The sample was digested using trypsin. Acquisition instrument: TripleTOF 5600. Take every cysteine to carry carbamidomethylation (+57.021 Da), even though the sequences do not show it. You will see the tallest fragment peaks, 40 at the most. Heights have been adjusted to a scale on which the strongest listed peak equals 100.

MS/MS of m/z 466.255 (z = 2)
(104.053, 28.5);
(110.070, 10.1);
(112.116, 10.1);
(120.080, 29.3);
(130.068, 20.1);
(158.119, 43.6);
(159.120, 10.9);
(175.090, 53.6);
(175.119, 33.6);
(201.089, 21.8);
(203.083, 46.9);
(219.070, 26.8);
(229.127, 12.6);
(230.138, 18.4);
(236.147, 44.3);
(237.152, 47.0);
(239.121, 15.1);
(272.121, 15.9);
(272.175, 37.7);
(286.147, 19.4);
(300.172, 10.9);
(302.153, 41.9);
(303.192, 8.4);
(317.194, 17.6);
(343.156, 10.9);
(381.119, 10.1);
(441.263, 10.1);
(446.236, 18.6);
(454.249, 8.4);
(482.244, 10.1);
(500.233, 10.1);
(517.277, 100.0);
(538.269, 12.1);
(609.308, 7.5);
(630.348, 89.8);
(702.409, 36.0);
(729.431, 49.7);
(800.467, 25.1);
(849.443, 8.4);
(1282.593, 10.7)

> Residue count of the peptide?
9 amino acid residues.

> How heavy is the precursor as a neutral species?
Neutral mass: 930.495 Da; formula: (m/z − 1.00728) × 2.

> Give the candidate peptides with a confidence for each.
MAVLAEAAR - confident

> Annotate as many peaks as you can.
ion	m/z
y1+	175.119
y3+	317.194
y4+	446.236
y5+	517.277
y6+	630.348
y7+	729.431
y8+	800.467
b2+	203.083
b3+	302.153
y2-NH3+	229.127
y3-NH3+	300.172
a2+	175.090
int(AE)	201.089
imm. M	104.053

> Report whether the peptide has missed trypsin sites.
No missed cleavages.

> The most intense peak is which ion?
What appears at m/z 517.277 is y5+, namely the last 5 residues (AEAAR), charge 1+.

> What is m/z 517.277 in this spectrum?
m/z: 517.277 | Ion: y5+ | Description: the last 5 residues (AEAAR), charge 1+

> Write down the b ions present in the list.
b2 and b3.